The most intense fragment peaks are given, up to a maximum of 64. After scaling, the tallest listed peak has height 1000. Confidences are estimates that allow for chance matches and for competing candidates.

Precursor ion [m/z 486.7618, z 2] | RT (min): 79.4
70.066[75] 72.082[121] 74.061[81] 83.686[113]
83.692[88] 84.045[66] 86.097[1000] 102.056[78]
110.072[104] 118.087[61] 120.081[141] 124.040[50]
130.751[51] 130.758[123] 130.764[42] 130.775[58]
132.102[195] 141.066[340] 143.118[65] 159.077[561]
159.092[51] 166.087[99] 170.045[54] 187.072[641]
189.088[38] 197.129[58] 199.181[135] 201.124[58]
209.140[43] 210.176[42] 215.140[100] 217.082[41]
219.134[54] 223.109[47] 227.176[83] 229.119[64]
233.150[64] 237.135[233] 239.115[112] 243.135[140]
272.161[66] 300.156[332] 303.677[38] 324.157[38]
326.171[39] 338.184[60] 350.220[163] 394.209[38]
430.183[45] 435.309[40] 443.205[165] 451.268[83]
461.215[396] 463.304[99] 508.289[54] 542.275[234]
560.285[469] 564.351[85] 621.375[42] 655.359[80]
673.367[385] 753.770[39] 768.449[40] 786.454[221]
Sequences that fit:
* GELLVHTGF (prob. 99%)
Mods: none | Calculated monoisotopic mass: 971.5076 Da | Share of listed intensity explained: 75% | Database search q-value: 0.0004 | Observed mass: 971.509 Da | Stretches of unproven order: G1-E2
Identified fragments: Imm-V at 72.082, Imm-T at 74.061, Imm-E-H2O at 84.045, Imm-L/I at 86.097, Imm-E at 102.056, Imm-H at 110.072, Imm-F at 120.081, a2 at 159.077, y1 at 166.087, b2 at 187.072, int LL-CO at 199.181, int VH-CO at 209.140, int EL-CO at 215.140, y2 at 223.109, int LL at 227.176, int VH at 237.135, int HT at 239.115, int EL at 243.135, a3 at 272.161, b3 at 300.156, y3 at 324.157, int VHT at 338.184, int LVH at 350.220, y4-H2O at 443.205, int LVHT at 451.268, y4 at 461.215, int LLVH at 463.304, y5-H2O at 542.275, y5 at 560.285, y6-H2O at 655.359, y6 at 673.367, y7-H2O at 768.449, y7 at 786.454

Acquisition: Sample from Homo sapiens. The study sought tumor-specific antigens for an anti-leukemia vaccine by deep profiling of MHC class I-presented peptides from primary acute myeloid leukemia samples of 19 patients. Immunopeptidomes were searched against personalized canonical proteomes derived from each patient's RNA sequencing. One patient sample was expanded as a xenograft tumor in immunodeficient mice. Experimental condition: material: xenograft tumor from NSG mouse; clinical group: acute myeloid leukemia; extract: MHC class I peptides. Prep note: protease digestion skipped. Acquisition instrument: Q Exactive HF.